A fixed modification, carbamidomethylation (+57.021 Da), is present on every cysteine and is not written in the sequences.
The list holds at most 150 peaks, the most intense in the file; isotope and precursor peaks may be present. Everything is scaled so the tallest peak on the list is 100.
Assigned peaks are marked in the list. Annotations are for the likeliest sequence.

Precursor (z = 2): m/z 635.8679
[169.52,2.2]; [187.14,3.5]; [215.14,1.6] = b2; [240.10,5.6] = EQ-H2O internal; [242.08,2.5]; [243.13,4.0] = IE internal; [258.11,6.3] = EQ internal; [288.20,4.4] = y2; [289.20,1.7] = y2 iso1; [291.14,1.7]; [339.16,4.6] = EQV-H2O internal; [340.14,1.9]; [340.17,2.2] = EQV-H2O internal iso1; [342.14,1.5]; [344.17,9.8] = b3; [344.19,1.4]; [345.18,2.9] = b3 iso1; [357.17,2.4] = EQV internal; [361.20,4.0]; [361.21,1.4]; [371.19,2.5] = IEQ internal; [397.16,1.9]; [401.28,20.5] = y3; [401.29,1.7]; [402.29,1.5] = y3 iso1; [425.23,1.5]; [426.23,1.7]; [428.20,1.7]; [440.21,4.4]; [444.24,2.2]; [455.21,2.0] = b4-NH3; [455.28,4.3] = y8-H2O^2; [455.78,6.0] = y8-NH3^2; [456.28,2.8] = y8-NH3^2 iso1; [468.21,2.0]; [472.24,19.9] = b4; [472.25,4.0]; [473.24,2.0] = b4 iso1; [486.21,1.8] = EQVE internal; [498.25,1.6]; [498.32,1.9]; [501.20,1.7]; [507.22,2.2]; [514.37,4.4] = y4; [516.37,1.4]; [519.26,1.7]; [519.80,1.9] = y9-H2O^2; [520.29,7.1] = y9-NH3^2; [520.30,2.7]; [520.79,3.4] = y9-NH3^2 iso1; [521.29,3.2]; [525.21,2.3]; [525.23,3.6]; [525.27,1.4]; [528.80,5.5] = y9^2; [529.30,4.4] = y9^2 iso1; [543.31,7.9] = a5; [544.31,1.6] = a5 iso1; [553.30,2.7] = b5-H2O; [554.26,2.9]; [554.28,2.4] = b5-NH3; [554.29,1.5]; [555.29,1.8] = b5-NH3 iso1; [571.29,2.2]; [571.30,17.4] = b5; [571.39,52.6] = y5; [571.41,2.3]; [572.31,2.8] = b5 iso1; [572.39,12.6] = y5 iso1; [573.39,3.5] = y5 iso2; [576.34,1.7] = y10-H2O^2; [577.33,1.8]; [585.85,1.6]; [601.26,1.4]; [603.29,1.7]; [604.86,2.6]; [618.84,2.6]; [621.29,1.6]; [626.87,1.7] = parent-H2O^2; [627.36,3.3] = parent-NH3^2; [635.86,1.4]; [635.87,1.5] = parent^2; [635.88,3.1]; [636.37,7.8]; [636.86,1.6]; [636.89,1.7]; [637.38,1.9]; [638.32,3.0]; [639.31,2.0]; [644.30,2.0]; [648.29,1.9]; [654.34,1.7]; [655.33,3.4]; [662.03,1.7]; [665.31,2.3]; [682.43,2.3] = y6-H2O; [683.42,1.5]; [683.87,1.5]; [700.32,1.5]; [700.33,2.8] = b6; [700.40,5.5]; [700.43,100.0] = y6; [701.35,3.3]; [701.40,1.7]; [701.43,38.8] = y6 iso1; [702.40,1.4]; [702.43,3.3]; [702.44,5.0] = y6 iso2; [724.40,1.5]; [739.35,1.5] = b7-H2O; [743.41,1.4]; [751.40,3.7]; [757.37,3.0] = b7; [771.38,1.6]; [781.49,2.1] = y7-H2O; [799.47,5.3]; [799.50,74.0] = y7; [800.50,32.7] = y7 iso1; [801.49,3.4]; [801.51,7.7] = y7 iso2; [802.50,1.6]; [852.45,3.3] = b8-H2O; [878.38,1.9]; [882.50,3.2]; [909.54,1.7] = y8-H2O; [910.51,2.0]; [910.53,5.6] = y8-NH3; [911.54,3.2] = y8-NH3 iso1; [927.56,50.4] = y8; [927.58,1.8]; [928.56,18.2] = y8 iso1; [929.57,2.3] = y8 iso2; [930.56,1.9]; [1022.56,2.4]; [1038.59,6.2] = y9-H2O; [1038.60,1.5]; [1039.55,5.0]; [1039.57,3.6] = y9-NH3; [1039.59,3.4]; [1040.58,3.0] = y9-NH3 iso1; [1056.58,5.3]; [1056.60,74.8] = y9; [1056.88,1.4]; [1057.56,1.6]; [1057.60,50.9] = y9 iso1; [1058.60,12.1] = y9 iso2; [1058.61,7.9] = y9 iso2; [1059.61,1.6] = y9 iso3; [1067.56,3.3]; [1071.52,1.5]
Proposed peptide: TIEQVEGILIR
Probability: 99%
Formula: C56H99N15O18
Bonds covered: 8 of 10
Precursor neutral mass: 1269.721 Da
Order taken from the database: T1-I2, I10-R11

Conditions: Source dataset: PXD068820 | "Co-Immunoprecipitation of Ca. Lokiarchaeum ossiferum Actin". Organism: Candidatus Lokiarchaeum ossiferum. Conditions of this sample: material: formaldehyde-crosslinked cell lysate; treatment: anti-Lokiactin antibody pull-down; extract: immunoprecipitation, on-bead digest. Proteolytic enzyme: trypsin. The experiment used timsTOF HT as its mass spectrometer.